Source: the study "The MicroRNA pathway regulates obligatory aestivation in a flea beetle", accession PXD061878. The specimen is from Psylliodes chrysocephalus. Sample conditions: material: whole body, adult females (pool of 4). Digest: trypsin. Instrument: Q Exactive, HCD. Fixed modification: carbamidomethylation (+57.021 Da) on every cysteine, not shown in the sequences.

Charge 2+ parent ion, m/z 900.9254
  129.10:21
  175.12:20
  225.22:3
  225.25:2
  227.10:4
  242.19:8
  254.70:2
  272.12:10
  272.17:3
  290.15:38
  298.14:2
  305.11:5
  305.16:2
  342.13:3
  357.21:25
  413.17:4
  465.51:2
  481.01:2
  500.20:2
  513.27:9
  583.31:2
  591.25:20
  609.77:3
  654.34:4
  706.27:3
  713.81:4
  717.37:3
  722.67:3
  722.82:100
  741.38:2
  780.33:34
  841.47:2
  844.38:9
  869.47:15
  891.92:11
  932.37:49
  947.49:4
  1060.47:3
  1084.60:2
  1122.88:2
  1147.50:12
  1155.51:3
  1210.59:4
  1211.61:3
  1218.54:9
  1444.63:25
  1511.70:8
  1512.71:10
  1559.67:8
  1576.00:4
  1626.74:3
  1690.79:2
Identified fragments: y1 +R = 175.12, y2 +D = 290.15, y4 +WD = 591.25, y5 +D = 706.27, y7 +PE = 932.37, y8 +K = 1060.47, y9 +S = 1147.50, y10 +A = 1218.54, y10^2 = 609.77, y12 +PE = 1444.63, y12^2 = 722.82, y13 +D = 1559.67, y13^2 = 780.33, y14^2 +K = 844.38, b2 +IK = 242.19, b3 +D = 357.21, b5 +PE = 583.31, b6 +A = 654.34, b7 +S = 741.38, b8 +K = 869.47, b11 +PED = 1210.59, b13 +WD = 1511.70, b14 +D = 1626.74, y12-H2O^2 = 713.81, prec-H2O^2 = 891.92, int(PE) = 227.10, int(PEA) = 298.14, int(DPE) = 342.13, int(DPEA) = 413.17, int(PEASK) = 513.27, b13 iso1 = 1512.71
Sequences that fit:
* IKDPEASKPEDWDDR: near certain
Mods: none; Molecular formula: C77H117N21O29; Calculated monoisotopic mass: 1799.8326 Da; Precursor mass error: +2.0 ppm; Cleavages seen: 11 of 14; Protein match: Calreticulin (PSYICH_LOCUS3617, A0A9P0CJQ3); Protein's organism: Psylliodes chrysocephalus; Observed mass: 1799.836 Da; Stretches of unproven order: P4-E5, P9-E10, W12-D13